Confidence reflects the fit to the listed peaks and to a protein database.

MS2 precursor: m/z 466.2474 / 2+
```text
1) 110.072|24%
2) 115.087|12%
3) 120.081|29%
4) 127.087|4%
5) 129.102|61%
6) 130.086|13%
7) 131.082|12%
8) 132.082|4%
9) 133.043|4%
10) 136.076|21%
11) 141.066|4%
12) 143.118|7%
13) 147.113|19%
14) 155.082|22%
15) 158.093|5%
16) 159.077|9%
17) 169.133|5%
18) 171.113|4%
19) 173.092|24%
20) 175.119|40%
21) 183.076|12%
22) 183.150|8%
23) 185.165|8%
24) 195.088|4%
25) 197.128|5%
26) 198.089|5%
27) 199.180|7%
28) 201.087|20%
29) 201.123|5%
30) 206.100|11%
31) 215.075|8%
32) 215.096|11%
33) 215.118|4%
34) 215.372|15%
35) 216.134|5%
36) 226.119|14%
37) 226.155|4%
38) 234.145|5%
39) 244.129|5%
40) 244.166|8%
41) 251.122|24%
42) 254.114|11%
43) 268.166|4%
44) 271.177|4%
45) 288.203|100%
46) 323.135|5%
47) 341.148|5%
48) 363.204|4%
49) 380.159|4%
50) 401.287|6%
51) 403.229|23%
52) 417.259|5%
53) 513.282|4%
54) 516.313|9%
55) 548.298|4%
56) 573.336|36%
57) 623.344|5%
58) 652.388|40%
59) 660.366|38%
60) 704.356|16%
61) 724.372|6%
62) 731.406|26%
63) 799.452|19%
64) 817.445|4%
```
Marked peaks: y1 = 175.12 | y2 = 288.20 | y3 = 403.23 | y4 = 516.31 | y5 = 573.34 | y6 = 660.37 | y7 = 731.41 | b2 = 201.09 | y1-NH3 = 158.09 | y2-NH3 = 271.18 | b2-H2O = 183.08 | b3-H2O = 254.11 | b4-H2O = 341.15 | a2 = 173.09 | a3 = 244.13 | int AS-CO = 131.08 | int AS-H2O = 141.07 | int GL-CO = 143.12 | int AS = 159.08 | int GL = 171.11
Hits:
1) EAASGLDIR, probability 99%
Theoretical neutral mass: 930.4771 Da | Precursor error: +3.4 ppm | Intensity explained: 44% | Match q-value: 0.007 | Measured neutral mass: 930.480 Da

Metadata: In terms of species, the sample is from Brachypodium distachyon. The sample: material: leaf; health: healthy; extract: co-immunoprecipitation eluate, in-gel trypsin digest. The enzyme used for digestion was trypsin. Instrument of acquisition: Q Exactive HF. Charge deconvolution was applied to those fragments whose charge was readable.